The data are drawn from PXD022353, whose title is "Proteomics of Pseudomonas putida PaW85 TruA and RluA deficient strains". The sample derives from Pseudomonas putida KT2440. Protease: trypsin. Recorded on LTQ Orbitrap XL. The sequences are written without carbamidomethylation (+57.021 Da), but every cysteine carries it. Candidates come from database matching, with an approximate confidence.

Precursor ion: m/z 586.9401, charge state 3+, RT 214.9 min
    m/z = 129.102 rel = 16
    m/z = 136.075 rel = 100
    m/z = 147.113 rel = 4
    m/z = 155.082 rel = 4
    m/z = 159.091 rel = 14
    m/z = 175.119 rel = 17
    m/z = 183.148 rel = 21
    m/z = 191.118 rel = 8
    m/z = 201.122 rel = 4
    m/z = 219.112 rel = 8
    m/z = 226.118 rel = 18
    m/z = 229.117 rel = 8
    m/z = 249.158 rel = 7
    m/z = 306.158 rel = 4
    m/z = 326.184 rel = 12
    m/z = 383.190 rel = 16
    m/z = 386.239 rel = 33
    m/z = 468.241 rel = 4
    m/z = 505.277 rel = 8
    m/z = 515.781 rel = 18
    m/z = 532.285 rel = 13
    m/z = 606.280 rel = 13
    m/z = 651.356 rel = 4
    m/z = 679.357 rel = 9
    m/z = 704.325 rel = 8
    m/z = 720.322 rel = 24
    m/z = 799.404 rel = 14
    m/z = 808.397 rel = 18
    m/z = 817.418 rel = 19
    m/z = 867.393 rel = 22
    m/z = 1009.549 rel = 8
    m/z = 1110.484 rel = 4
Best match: FAYPGIDGAFNNWMR
Posterior probability: 99%
Modifications: none
Formula: C82H111N21O21S
Intensity explained: 51%
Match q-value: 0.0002
Source protein: Mannosyltransferase (PP_1780, Q88LZ6)
Residues: 1334-1348
Neutral mass: 1757.798 Da
Peak annotations: imm(Y) 136.075 | int PG 155.082 | imm(W) 159.091 | y1 175.119 | a2 191.118 | int ID-CO 201.122 | b2 219.112 | int ID 229.117 | y2 306.158 | int PGID 383.190 | y4 606.280 | y5 720.322 | y6 867.393 | y9 1110.484